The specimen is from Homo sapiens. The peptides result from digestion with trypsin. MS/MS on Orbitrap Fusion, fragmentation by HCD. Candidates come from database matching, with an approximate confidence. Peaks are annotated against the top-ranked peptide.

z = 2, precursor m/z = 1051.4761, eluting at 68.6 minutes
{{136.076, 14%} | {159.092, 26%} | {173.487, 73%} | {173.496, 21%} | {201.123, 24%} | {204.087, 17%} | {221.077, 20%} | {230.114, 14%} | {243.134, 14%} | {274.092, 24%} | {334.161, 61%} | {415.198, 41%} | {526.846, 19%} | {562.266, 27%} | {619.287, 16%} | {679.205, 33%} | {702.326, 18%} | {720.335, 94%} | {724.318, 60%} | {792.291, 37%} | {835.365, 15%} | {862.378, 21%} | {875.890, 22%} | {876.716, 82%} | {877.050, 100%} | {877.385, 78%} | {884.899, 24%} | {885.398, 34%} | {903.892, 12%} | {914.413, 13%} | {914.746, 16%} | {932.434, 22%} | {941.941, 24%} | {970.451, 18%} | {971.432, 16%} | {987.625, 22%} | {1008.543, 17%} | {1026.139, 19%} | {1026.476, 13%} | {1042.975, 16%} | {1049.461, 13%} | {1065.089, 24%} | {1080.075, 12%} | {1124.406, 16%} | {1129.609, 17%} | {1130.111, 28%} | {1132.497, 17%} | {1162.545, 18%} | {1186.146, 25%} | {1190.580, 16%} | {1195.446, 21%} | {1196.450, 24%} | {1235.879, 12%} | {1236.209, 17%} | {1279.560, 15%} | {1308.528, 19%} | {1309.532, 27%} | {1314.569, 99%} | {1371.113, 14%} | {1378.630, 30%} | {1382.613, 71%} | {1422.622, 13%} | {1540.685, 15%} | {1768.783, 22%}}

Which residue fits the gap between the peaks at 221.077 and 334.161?
They sit 113.084 apart, and that matches leucine or isoleucine (L/I) (residue mass 113.084).

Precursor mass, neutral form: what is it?
The calculation (m/z − 1.00728) × 2 returns 2100.938 Da.

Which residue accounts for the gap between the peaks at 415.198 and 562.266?
The interval measures 147.068 and matches phenylalanine (F), residue mass 147.068.

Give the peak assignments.
159.09 = imm. W; 201.12 = a(2); 221.08 = y(2); 334.16 = y(3); 415.20 = b(3); 562.27 = b(4); 619.29 = b(5); 702.33 = b(6)-H2O; 720.34 = b(6); 724.32 = y(7); 970.45 = y(9); 1132.50 = b(10); 1279.56 = b(11); 1378.63 = b(12); 1382.61 = y(13); 1540.69 = y(15); 1768.78 = b(16)

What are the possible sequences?
- DIWFGTPEGEFVSM[+15.9949]GVISD 0.99

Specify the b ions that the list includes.
b3, b4, b5, b6, b10, b11, b12 and b16.

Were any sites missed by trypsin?
It has none.